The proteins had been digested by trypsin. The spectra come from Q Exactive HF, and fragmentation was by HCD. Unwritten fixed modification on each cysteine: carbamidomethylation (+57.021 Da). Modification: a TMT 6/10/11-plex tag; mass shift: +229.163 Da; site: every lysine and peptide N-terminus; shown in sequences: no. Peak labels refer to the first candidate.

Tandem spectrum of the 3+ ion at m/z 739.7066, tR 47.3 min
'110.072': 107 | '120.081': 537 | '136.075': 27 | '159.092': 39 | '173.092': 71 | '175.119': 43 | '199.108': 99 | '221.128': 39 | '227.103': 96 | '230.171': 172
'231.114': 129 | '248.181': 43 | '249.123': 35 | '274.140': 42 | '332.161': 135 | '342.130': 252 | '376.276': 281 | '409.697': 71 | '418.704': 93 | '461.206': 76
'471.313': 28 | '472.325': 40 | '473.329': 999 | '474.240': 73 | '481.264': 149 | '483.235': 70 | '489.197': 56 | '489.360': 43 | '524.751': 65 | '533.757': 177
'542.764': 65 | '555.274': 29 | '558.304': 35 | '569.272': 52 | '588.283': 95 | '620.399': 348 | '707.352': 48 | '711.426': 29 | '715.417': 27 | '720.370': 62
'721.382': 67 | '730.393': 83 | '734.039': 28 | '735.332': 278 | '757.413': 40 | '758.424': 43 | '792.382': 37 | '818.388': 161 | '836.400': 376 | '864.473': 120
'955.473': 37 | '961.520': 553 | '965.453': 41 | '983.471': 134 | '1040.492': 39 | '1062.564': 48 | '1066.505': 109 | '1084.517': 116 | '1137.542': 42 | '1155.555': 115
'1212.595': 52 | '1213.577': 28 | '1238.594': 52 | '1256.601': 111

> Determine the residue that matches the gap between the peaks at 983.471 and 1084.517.
The residue matching the gap of 101.046 is threonine (T), residue mass 101.048.

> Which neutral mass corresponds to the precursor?
Using (m/z − 1.00728) × 3, the mass is 2216.098 Da.

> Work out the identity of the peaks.
m/z 376.276: y1 +K
m/z 473.329: y2 +P
m/z 620.399: y3 +F
m/z 864.473: y5 +ED
m/z 961.520: y6 +P
m/z 481.264: y6++
m/z 1062.564: y7 +T
m/z 474.240: b2 +ED
m/z 588.283: b4 +GG
m/z 836.400: b6 +FT
m/z 983.471: b7 +F
m/z 1084.517: b8 +T
m/z 1155.555: b9 +A
m/z 1256.601: b10 +T
m/z 558.304: y8-H2O++
m/z 818.388: b6-H2O
m/z 965.453: b7-H2O
m/z 1066.505: b8-H2O
m/z 1137.542: b9-H2O
m/z 1238.594: b10-H2O
m/z 955.473: a7
m/z 734.039: prec-NH3+++
m/z 173.092: internal TA
m/z 199.108: internal TP
m/z 221.128: internal FT-CO
m/z 227.103: internal PE
m/z 231.114: internal FT-H2O
m/z 249.123: internal FT
m/z 274.140: internal TAT
m/z 342.130: internal PED
m/z 489.197: internal PEDF
m/z 120.081: immonium F
m/z 230.171: whole tag

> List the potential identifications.
EDGGFTFTATPEDFPK
ID confidence: fairly confident, 90%

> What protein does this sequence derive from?
Transducin beta-like protein 2 (Tbl2, A6J0E6), residues 166 to 181.

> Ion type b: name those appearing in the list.
b2, b4, b6, b7, b8, b9 and b10.

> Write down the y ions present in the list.
y1, y2, y3, y5, y6 and y7.